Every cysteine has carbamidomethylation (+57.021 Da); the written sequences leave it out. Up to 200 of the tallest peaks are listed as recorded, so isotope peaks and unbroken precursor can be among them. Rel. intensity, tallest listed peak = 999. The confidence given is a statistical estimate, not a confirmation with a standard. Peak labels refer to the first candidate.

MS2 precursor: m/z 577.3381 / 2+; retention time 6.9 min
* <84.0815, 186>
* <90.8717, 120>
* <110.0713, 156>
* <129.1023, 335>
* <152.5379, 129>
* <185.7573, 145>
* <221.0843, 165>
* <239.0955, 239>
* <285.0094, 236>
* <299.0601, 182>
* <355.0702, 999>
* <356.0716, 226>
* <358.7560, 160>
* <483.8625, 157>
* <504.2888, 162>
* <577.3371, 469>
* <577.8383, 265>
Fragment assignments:
- imm K-NH3, 84.0815
- imm H, 110.0713
- y1-H2O, 129.1023
- b9++, 504.2888
- precursor++, 577.3371
- precursor++ isotope, 577.8383
Suggested sequence: KKGNVEIHTK (tentative)
Observed mass: 1152.662 Da

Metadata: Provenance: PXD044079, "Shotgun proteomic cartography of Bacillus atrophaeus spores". Taxonomy: Bacillus atrophaeus ATCC 9372. Sample conditions: strain: ATCC 9372; material: spores; extract: SDS-PAGE single band, trypsin digest. The digestion used trypsin. The instrument used was Q Exactive HF.